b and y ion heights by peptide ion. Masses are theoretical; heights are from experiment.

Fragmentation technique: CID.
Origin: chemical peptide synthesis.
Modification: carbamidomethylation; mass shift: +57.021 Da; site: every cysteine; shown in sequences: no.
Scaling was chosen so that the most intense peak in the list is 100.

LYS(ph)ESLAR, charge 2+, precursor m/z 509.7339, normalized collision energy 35
742.313;100[y6+] 277.155;61[b2+] 446.272;34[y4+] 575.315;25[y5+] 453.192;24[y7++]
444.153;17[b3+] 359.240;16[y3+] 246.156;14[y2+] 175.119;11[y1+] 905.376;10[y7+]
660.228;4[b5+] 371.660;2[y6++] 573.196;2[b4+] 844.349;2[b7+]

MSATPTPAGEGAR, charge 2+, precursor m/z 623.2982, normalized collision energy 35
855.432;100[y9+] 391.165;24[b4+] 657.331;13[y7+] 478.743;10[y10++] 428.220;8[y9++]
956.480;8[y10+] 589.265;6[b6+] 514.262;5[y11++] 290.117;4[b3+] 557.778;3[y12++]
758.379;3[y8+] 1027.517;3[y11+] 219.080;2[b2+] 329.169;2[y7++] 432.220;2[y4+]
489.242;2[y5+] 560.279;2[y6+] 1071.478;2[b12+] 303.178;1[y3+] 488.217;1[b5+]
943.419;1[b10+] 1114.549;1[y12+]

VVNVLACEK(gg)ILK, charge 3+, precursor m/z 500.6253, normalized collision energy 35
651.366;100[y10++] 544.810;9[y8++] 199.144;6[b2+] 594.344;5[y9++] 620.840;5[b10++]
700.900;5[y11++] 488.268;4[y7++] 187.144;2[y3++] 313.187;2[b3+] 412.255;2[b4+]
452.750;2[y6++] 260.197;1[y2+] 373.281;1[y3+] 525.340;1[b5+] 596.377;1[b6+]
904.492;1[y6+] 975.529;1[y7+] 1088.613;1[y8+]

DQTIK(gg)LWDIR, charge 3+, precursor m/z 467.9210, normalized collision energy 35
579.835;100[y8++] 589.309;58[y4+] 403.230;43[y3+] 458.225;37[b4+] 288.203;29[y2+]
244.093;20[b2+] 702.393;19[y5+] 295.158;18[y4++] 351.700;17[y5++] 529.311;15[y7++]
407.227;10[b6++] 350.685;9[b5++] 500.267;9[b7++] 557.780;9[b8++] 700.362;8[b5+]
813.446;6[b6+] 175.119;5[y1+] 345.140;5[b3+] 643.864;4[y9++] 472.769;2[y6++]
202.119;1[y3++]

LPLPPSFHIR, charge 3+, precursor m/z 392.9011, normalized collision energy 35
427.238;100[y7++] 483.780;32[y8++] 532.306;21[y9++] 211.144;18[b2+] 324.228;6[b3+]
378.711;6[y6++] 756.415;6[y6+] 425.262;3[y3+] 853.468;3[y7+] 288.203;2[y2+]

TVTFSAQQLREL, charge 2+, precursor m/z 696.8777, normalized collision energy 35
631.330;100[b11++] 417.246;32[y3+] 596.820;32[y10++] 1132.611;26[b10+] 566.809;18[b10++]
530.330;17[y4+] 976.510;17[b9+] 944.516;16[y8+] 658.388;14[y5+] 786.447;12[y6+]
1192.632;10[y10+] 857.484;9[y7+] 863.426;9[b8+] 1091.584;8[y9+] 261.145;4[y2+]
536.271;4[b5+] 607.309;4[b6+] 735.367;4[b7+] 302.171;3[b3+] 1261.654;3[b11+]
449.239;2[b4+] 546.296;2[y9++] 646.354;2[y11++]